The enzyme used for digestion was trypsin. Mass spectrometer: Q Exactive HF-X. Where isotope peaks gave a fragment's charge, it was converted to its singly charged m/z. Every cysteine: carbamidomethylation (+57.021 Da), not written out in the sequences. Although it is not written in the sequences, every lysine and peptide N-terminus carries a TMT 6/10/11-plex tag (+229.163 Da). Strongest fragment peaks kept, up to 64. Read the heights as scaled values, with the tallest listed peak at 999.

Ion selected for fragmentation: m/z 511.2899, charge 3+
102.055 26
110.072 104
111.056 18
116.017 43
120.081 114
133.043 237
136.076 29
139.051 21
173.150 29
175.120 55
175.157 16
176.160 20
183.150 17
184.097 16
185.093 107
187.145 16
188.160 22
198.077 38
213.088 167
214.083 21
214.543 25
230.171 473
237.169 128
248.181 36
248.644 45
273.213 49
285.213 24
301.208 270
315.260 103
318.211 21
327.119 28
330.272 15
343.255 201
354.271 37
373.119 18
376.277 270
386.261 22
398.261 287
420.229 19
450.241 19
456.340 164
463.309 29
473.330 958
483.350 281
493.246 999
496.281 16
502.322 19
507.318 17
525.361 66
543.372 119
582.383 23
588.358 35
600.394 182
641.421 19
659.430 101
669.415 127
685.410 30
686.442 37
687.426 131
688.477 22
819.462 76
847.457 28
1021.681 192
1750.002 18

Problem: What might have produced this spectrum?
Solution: {"ILSGSCPDPK": "99%"}

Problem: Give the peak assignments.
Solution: 133.043 (imm. C(cam)); 230.171 (intact tag); 237.169 (y2²⁺); 315.260 (a1); 343.255 (b1); 373.119 (CPD internal); 376.277 (y1); 456.340 (b2); 473.330 (y2); 525.361 (b3-H2O); 543.372 (b3); 582.383 (b4-H2O); 588.358 (y3); 600.394 (b4); 659.430 (a5); 669.415 (b5-H2O); 685.410 (y4); 687.426 (b5); 819.462 (a6); 847.457 (b6)